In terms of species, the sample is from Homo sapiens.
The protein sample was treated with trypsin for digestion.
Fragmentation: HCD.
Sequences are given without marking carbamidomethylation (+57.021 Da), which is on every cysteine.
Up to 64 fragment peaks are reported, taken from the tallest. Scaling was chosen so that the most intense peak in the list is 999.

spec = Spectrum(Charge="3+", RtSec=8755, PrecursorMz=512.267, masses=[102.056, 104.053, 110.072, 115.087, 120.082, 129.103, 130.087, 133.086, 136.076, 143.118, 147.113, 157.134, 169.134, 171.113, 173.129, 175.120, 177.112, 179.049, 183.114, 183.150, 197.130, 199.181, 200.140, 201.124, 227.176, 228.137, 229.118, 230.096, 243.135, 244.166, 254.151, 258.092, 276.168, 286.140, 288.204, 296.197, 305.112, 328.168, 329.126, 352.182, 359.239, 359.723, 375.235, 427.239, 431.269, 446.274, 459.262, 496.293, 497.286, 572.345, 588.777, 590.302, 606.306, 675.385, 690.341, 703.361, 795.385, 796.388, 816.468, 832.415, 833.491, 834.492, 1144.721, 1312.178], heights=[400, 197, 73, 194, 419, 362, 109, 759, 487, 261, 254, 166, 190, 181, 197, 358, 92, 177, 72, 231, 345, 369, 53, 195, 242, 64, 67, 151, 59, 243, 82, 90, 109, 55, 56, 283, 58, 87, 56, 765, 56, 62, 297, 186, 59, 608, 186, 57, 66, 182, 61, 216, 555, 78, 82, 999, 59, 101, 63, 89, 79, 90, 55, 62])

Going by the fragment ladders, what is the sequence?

The precursor at m/z 512.267 with charge 3+ has a neutral mass of 1533.779 Da.

y ions: C-terminus first, starting mass water plus a proton (19.018):
y1 175.120: +156.102 = R
y2 276.168: +101.048 = T
y3 375.235: +99.067 = V
y4 446.274: +71.039 = A
y5 606.306: +160.032 = C(+57.02)
y6 703.361: +97.055 = P
Gap between the last y ion and the whole peptide (MH+): 831.43 = a stretch of undetermined residues

b series | from N-terminus | start H+ (1.007):
b? 328.168: +327.161 = a stretch of undetermined residues
b? 427.239: +99.071 = V
b? 590.302: +163.063 = Y

Joining the ladders at b 590.302 and y 703.361: 242.13 = possibly E + L/I, or K + N (order not shown)

Sequence with mass gaps: <327.161>VY<242.13>PCAVTR.

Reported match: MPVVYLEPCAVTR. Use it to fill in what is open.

327.161: MPV, 327.162 by calculation
242.13: LE, 242.127 by calculation
Its calculated mass is 1533.768 Da, and the precursor gives 1533.779.

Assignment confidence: near certain, 99%
Ions assigned: 703.36 [y6] | 352.18 [y6 2+] | 446.27 [y4] | 606.31 [y5] | 136.08 [Y immonium] | 102.06 [E immonium] | 175.12 [y1] | 375.24 [y3] | 296.20 [int PVV] | 590.30 [b5] | 104.05 [M immonium] | 427.24 [b4] | 459.26 [int PVVY] | 572.35 [int PVVYL] | 276.17 [y2] | 328.17 [b3] | 329.13 [int PCA]